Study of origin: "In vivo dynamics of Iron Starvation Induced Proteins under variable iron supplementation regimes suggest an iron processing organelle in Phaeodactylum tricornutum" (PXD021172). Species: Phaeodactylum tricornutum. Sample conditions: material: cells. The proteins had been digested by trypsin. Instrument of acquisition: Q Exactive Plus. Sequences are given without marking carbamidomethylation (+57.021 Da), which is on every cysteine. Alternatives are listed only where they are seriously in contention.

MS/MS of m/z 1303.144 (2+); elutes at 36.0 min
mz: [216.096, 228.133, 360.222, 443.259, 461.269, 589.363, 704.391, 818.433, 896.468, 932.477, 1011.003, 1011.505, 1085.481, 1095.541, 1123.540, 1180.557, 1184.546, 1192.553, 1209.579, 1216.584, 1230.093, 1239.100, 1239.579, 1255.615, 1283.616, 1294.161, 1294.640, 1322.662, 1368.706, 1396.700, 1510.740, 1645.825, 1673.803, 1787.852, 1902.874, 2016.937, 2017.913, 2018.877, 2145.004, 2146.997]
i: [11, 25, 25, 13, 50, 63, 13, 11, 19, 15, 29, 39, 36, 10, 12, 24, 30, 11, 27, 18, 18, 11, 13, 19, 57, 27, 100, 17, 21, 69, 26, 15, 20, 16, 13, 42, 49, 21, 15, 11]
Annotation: 216.10: TN internal, 228.13: b2, 360.22: y3, 443.26: y4-H2O, 461.27: y4, 589.36: y5, 704.39: y6, 818.43: y7, 896.47: y15++, 932.48: y8, 1011.00: y17++, 1011.51: y17++ M+1, 1085.48: b9, 1095.54: y9, 1123.54: b19++, 1180.56: b20++, 1184.55: b10, 1192.55: y10-NH3, 1209.58: y10, 1230.09: b21++, 1255.62: a11, 1283.62: b11, 1294.64: precursor-NH3++, 1322.66: y11, 1368.71: a12, 1396.70: b12, 1510.74: b13, 1673.80: b14, 1787.85: b15, 2145.00: b18
Proposed peptide: LNLEDNDRDVVINYNNDKTNVK (confidence 0.99)
Modified residues: none
Formula: C109H177N33O41
Monoisotopic mass: 2604.2780 Da
Matched intensity: 79%
Taxon: Phaeodactylum tricornutum
Measured neutral mass: 2604.273 Da
Residues whose order the peaks leave open: L1-N2, L3-D5, N6-D7, R8-D9